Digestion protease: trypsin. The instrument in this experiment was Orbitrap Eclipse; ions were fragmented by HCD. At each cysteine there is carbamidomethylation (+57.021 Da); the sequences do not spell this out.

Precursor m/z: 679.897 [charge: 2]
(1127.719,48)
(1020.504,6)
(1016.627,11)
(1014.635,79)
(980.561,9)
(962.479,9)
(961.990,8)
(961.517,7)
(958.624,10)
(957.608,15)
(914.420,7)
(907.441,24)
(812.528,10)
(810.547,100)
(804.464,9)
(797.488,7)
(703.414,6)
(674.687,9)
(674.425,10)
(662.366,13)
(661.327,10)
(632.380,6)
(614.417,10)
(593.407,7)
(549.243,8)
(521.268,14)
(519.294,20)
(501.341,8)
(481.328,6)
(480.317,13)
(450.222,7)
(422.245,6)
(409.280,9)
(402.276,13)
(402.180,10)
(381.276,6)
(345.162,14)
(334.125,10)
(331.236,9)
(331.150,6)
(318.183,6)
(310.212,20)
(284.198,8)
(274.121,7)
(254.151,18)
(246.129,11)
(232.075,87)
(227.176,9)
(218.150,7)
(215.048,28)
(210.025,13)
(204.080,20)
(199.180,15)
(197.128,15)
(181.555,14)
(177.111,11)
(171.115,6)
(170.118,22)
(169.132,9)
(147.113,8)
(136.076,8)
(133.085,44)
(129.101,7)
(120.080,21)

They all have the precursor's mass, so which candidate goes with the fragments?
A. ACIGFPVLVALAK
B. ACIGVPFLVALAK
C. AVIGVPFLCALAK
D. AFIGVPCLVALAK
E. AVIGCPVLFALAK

ACIGFPVLVALAK, option A. Matching the b and y ions to the spectrum gives 14 for A, 12 for B, 7 for C, 6 for D and 6 for E.

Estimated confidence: 0.99
Annotation: y8 = 810.547, b2 = 232.075, y10 = 1014.635, y11 = 1127.719, Imm-F = 120.080, internal-PVL = 310.212, a2 = 204.080, y9 = 957.608, internal-PV = 197.128, b3 = 345.162, internal-PVLVA = 480.317, y4 = 402.276, internal-CI-CO = 246.129, y6 = 614.417, b4 = 402.180, internal-PV-CO = 169.132, y3 = 331.236, internal-PVLV = 409.280, internal-LVA = 284.198, y5 = 501.341, y1 = 147.113, b5 = 549.243, y1-H2O = 129.101, internal-PVLVAL = 593.407, internal-CI = 274.121, y2 = 218.150, internal-IG = 171.115, internal-IGF = 318.183